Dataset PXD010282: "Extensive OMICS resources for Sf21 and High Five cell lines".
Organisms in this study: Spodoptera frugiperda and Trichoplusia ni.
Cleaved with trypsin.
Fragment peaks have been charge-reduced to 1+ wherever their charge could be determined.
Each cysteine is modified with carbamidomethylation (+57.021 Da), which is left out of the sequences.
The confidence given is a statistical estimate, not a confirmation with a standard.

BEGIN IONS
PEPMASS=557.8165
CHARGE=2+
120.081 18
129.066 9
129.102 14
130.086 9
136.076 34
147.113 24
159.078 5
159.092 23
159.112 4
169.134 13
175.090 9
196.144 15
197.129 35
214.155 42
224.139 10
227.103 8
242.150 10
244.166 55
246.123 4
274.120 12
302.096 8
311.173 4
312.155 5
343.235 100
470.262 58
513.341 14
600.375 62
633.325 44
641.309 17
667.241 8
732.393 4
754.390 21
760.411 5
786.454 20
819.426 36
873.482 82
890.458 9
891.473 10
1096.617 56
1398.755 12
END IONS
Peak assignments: y1 = 147.113 | y3 = 343.235 | y5 = 513.341 | y6 = 600.375 | y7 = 786.454 | y8 = 873.482 | b2 = 242.150 | y1-H2O = 129.102 | y1-NH3 = 130.086 | b2-H2O = 224.139 | b3-H2O = 311.173 | b3-NH3 = 312.155 | b6-H2O = 641.309 | b7-H2O = 754.390 | a2 = 214.155 | int(PV-CO) = 169.134 | int(PV) = 197.129 | int(SW-CO) = 246.123 | int(SW) = 274.120 | imm. W = 159.092
Rank 1: QISWSGIPVK, near certain, 99%
Modifications: none | Residues the ladder does not order: Q1-I2, G6-I7, P8-V9